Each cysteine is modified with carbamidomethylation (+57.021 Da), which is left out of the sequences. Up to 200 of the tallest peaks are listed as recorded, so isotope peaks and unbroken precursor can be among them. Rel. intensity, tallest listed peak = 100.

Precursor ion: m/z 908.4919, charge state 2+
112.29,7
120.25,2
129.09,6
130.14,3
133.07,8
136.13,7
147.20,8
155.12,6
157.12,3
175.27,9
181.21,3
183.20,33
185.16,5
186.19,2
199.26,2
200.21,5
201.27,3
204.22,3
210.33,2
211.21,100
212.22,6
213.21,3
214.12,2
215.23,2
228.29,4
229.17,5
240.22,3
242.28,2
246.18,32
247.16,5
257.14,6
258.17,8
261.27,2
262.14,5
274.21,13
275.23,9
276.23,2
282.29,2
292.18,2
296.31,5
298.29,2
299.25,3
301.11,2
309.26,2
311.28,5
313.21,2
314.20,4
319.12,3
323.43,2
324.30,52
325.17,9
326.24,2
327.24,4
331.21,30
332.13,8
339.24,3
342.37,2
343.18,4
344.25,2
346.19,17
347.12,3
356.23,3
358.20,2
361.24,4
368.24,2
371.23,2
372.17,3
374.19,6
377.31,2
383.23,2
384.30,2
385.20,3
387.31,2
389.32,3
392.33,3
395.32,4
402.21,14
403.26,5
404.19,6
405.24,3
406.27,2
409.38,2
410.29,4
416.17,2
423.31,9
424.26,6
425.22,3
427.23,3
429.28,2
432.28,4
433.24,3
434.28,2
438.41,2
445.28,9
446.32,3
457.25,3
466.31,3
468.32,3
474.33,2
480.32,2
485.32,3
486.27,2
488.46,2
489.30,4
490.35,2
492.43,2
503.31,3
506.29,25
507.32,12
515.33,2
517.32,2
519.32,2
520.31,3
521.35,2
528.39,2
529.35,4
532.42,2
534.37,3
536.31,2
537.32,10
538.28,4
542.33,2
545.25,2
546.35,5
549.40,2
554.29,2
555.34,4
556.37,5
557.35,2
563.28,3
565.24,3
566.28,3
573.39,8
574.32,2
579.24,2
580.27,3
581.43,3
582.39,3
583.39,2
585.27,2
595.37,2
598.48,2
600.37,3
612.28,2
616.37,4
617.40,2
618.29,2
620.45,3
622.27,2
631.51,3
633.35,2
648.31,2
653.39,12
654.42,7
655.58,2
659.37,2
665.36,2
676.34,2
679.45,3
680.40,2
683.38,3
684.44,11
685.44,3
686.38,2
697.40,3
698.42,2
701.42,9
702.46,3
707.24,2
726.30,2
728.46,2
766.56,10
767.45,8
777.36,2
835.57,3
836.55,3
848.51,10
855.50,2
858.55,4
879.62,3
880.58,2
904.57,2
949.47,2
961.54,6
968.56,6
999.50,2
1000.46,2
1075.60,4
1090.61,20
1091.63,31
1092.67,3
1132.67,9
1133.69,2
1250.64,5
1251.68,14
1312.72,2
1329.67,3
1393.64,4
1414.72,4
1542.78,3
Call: [Delta:H(2)C(2)]-IAIVNM[Oxidation]GNLFQQVAQK (prob. 0.90)
Modified residues: an acetaldehyde adduct on the N-terminus and oxidation on M6; Calculated monoisotopic mass: 1814.9713 Da; Precursor mass error: -1.1 ppm; Explained intensity: 34%; Bond coverage: 14 of 15; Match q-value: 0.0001; Neutral mass: 1814.969 Da; Stretches of unproven order: I1-A2
Fragment matches:
147.20 y1
183.20 a2
211.21 b2
258.17 y2-NH3
275.23 y2
296.31 a3
324.30 b3
346.19 y3
395.32 a4
423.31 b4
445.28 y4
446.32 y4+i
520.31 b5-NH3
537.32 b5
538.28 b5+i
555.34 y5-H2O
556.37 y5-NH3
557.35 y5-NH3+i
573.39 y5
574.32 y5+i
683.38 y6-H2O
684.44 b6
685.44 b6+i
701.42 y6
702.46 y6+i
848.51 y7
855.50 b8
961.54 y8
968.56 b9
1075.60 y9
1132.67 y10
1133.69 y10+i

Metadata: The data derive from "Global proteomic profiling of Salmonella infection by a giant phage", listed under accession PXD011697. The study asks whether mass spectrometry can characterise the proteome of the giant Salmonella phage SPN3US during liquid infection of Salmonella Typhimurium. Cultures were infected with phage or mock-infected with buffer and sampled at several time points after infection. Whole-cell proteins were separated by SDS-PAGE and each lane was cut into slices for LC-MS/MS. Digestion was done with trypsin. Instrument for these spectra: Orbitrap Fusion Lumos. Fragment tolerance: 0.5 m/z.